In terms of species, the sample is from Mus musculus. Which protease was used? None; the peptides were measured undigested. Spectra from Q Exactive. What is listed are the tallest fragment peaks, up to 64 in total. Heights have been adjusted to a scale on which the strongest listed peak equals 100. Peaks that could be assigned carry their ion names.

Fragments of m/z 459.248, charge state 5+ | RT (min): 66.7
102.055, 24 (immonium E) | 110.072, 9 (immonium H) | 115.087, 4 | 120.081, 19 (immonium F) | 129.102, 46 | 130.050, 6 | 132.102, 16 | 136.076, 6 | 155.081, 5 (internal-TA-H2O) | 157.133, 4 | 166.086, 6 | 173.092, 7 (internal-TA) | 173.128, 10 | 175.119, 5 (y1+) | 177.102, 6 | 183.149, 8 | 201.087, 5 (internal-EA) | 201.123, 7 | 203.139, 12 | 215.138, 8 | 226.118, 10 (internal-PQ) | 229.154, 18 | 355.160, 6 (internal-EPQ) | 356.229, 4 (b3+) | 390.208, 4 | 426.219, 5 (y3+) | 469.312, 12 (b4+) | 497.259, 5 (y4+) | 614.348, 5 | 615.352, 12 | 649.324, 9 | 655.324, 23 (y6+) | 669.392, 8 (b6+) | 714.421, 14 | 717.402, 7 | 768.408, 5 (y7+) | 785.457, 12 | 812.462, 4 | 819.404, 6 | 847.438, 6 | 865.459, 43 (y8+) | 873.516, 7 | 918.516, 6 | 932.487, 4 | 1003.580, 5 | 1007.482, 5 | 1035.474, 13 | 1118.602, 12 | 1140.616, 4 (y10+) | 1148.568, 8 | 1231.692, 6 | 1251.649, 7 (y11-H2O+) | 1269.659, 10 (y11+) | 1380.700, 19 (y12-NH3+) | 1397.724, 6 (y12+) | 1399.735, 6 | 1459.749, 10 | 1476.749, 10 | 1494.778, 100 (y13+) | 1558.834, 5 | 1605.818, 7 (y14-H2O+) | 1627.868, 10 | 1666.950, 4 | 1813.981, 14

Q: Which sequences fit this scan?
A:
#1 KINLEAEPQEFKPIGTAHNR | 0.99

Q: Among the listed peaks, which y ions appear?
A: y1, y3, y4, y6, y7, y8, y10, y11, y12 and y13.

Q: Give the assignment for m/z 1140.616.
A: It is y10+ at m/z 1140.616: the last 10 residues (FKPIGTAHNR), charge 1+.

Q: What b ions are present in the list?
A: b3, b4 and b6.

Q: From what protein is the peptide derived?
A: PDZ and LIM domain protein 3 (Pdlim3, O70209), residues 102 to 121.